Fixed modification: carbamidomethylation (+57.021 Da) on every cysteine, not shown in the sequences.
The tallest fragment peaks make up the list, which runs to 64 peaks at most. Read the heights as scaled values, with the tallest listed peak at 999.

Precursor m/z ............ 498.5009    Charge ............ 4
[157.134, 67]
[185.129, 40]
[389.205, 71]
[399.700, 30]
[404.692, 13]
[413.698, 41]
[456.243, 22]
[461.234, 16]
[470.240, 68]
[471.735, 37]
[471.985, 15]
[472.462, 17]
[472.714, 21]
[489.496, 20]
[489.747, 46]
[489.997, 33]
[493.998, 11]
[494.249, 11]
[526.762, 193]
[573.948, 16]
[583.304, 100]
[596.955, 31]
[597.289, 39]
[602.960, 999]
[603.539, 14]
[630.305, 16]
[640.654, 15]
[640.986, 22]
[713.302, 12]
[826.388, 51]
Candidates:
#1 AISCHSGILGGGHYVTYAK [strong, 90%]
Calculated mass: 1989.9731 Da
Intensity explained: 86%
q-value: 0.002
Source protein: Ubiquitin carboxyl-terminal hydrolase 32 (Usp32, F8VPZ3)
Protein positions: 1514-1532
Taxon: Mus musculus
Stretches of unproven order: C4-G7, G10-K19
Assignments: y10++ = 526.762, y11++ = 583.304, y11+++ = 389.205, y16+++ = 573.948, y17+++ = 602.960, y18+++ = 640.654, b2+ = 185.129, b7+ = 713.302, b8+ = 826.388, b8++ = 413.698, b9++ = 470.240, b8-H2O++ = 404.692, b9-H2O++ = 461.234, b10-H2O++ = 489.747, a2+ = 157.134, precursor-H2O++++ = 493.998, precursor-NH3++++ = 494.249, y18+++ isotope = 640.986

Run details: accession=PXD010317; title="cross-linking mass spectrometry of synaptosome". The sample was sourced from Mus musculus. Recorded for this sample: run type: fraction series; strain: C57BL/6; material: hippocampus; extract: synaptosome fraction; treatment: DSSO cross-linking; fraction: SCX fraction 19. Enzyme used for proteolysis: trypsin. Spectra from LTQ Orbitrap Elite, fragmentation method CID.